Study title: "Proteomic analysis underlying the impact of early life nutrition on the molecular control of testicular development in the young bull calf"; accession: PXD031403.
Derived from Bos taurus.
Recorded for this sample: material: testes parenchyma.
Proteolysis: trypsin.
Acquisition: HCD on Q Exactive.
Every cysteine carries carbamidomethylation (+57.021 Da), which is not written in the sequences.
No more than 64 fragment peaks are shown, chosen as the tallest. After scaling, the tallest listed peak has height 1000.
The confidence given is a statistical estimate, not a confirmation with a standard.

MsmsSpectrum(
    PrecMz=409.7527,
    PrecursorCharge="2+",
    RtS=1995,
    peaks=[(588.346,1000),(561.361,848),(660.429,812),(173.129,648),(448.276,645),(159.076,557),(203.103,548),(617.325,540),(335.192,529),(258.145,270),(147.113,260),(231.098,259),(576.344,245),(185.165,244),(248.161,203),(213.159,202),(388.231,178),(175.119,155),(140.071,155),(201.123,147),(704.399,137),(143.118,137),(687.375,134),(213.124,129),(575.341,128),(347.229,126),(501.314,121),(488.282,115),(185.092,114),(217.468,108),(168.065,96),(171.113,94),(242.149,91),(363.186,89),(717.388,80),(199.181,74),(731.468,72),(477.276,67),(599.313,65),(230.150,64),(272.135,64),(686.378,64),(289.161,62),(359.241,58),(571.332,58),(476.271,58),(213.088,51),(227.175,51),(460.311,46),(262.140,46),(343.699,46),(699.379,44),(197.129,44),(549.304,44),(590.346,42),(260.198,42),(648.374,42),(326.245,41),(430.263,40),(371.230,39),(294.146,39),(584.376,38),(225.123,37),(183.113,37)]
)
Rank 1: SAVLISTK
Reliability: fairly high
Molecular formula: C36H67N9O12
Theoretical neutral mass: 817.4909 Da
Error: -0.1 ppm
Matched intensity: 38%
Bond coverage: 7 of 7
Annotation: 147.11 y1, 159.08 b2, 230.15 a3, 248.16 y2, 258.15 b3, 326.25 int VLI, 335.19 y3, 371.23 b4, 430.26 y4-H2O, 448.28 y4, 561.36 y5, 660.43 y6, 731.47 y7